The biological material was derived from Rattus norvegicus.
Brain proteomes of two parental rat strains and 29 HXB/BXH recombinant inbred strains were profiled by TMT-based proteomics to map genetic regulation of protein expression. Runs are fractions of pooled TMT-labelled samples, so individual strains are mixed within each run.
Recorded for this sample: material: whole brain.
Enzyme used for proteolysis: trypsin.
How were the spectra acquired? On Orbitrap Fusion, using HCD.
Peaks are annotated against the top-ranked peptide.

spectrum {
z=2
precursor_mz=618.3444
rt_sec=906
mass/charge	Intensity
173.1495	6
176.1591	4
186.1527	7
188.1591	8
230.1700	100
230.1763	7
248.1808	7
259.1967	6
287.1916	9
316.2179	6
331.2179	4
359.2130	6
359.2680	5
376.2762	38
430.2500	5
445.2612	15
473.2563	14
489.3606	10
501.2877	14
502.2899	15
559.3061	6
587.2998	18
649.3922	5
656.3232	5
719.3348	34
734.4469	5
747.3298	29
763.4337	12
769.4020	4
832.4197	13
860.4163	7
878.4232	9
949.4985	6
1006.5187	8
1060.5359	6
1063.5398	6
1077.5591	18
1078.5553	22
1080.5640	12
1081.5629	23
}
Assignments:
  376.28 y(1)
  489.36 y(2)
  649.39 y(3)
  763.43 y(4)
  949.50 y(6)
  287.19 b(1)
  473.26 b(3)
  587.30 b(4)
  747.33 b(5)
  860.42 b(6)
  259.20 a(1)
  316.22 a(2)
  445.26 a(3)
  559.31 a(4)
  719.33 a(5)
  832.42 a(6)
  230.17 cleaved tag
Call: (tmt)-GGENC(cam)IK(tmt)
How sure: near certain
Modifications: a TMT 6/10/11-plex tag on the N-terminus, carbamidomethylation on C5 and a TMT 6/10/11-plex tag on K7; Elemental formula: C46[13C]8H92N12[15N]2O16S; Theoretical neutral mass: 1234.6746 Da; Explained intensity: 61%; Bonds covered: 5 of 6; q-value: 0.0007